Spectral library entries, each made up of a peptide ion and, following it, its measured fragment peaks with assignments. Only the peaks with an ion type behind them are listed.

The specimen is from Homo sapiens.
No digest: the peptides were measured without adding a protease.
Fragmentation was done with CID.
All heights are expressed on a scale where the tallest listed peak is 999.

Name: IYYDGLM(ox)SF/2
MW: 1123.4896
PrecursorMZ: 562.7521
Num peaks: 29
166.09 57 y1
235.07 37 M(ox)S internal
235.11 27 y2-H2O
249.16 179 a2
253.12 351 y2
277.15 232 b2
318.15 20 GLM(ox) internal
382.14 183 y3-H2O
400.15 847 y3
405.18 12 GLM(ox)S internal
440.22 289 b3
442.16 15 YYD internal
513.24 44 y4
527.25 13 a4
530.75 88 prec-CH4SO^2+
555.24 58 b4
570.26 122 y5
612.27 49 b5
667.27 58 y6-H2O
685.29 394 y6
697.35 28 a6
707.34 35 b6-H2O
725.35 999 b6
830.34 344 y7-H2O
848.35 91 y7
854.37 58 b7-H2O
872.38 673 b7
941.41 88 b8-H2O
959.42 262 b8
Match probability: 99%

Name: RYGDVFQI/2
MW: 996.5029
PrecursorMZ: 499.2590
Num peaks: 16
242.15 90 y2-H2O
243.13 68 y2-NH3
247.14 11 VF internal
260.16 104 y2
276.13 167 FQ internal
369.68 183 b6^2+
375.20 12 VFQ internal
390.20 51 y3-NH3
407.23 90 y3
424.71 57 b7-H2O^2+
425.20 120 b7-NH3^2+
433.71 999 b7^2+
492.22 24 b4
591.29 463 b5
738.36 388 b6
866.41 621 b7
Match probability: 99%

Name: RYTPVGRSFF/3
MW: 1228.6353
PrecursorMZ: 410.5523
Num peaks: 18
120.08 51 Imm-F
166.09 124 y1
202.11 77 b3-H2O^2+
250.63 67 b4-H2O^2+
259.64 294 b4^2+
307.16 67 y5^2+
309.17 309 b5^2+
320.17 28 b2
405.22 17 y7^2+
415.73 26 b7^2+
421.22 226 b3
446.74 18 y8-H2O^2+
459.25 23 b8^2+
518.27 103 b4
532.79 761 b9^2+
613.31 999 y5
617.34 34 b5
712.38 53 y6
Match probability: 99%

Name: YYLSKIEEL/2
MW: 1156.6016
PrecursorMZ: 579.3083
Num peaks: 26
243.13 66 y2-H2O
261.14 32 y2
299.14 531 a2
327.13 392 b2
329.22 13 LSK internal
372.18 20 y3-H2O
390.19 14 y3
440.22 103 b3
492.28 13 YLSK internal
503.27 44 y4
504.76 25 b8-H2O^2+
509.24 13 b4-H2O
513.76 104 b8^2+
527.25 34 b4
613.36 12 y5-H2O
631.37 74 y5
655.34 45 b5
700.39 40 y6-H2O
718.40 353 y6
768.43 64 b6
813.47 61 y7-H2O
831.48 999 y7
879.46 12 b7-H2O
897.47 162 b7
994.55 25 y8
1026.51 170 b8
Match probability: 99%

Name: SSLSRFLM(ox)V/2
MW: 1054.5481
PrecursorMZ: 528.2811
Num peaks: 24
175.07 14 b2
201.12 76 y2-CH4SO
247.11 19 y2-H2O
261.13 23 LM(ox) internal
265.12 372 y2
270.14 70 b3-H2O
357.18 17 b4-H2O
375.19 23 b4
378.20 65 y3
408.19 27 FLM(ox) internal
441.25 215 y7^2+
460.74 560 b8-H2O^2+
469.74 999 b8^2+
475.76 11 y8-H2O^2+
484.77 11 y8^2+
496.28 199 prec-CH4SO^2+
531.29 17 b5
678.36 106 b6
681.37 68 y5
768.41 261 y6
773.43 25 b7-H2O
791.44 734 b7
881.49 91 y7
938.47 87 b8
Match probability: 99%